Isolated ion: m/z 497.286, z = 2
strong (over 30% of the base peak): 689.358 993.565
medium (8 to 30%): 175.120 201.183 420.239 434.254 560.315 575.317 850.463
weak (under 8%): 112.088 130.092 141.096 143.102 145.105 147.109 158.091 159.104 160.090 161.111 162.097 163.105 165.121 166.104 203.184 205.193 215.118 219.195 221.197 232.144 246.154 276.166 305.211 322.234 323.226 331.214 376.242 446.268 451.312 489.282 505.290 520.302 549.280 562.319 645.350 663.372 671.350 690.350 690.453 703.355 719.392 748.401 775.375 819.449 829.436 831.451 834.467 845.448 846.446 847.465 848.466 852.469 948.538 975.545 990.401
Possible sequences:
* [iTRAQ8plex]-EAGTVGR	very strong, 98%
Mods: an iTRAQ 8-plex tag on the N-terminus
Chemical formula: C34[13C]7H72N13[15N]O14
Calculated monoisotopic mass: 992.5558 Da
Species: Homo sapiens
Precursor neutral mass: 992.557 Da
Order not shown by the fragments: none
Annotated peaks:
* 175.12 = y1
* 232.14 = y2
* 331.21 = y3
* 489.28 = y5
* 560.32 = y6
* 434.25 = b1
* 505.29 = b2
* 562.32 = b3
* 663.37 = b4
* 819.45 = b6
* 158.09 = y1-NH3
* 215.12 = y2-NH3
* 645.35 = b4-H2O
* 993.57 = precursor
* 112.09 = imm R-NH3

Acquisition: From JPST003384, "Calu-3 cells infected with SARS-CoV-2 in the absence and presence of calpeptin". Organism: Homo sapiens. Sample conditions: strain: Calu-3; material: cells. Digestion: trypsin. Acquired on TripleTOF 5600.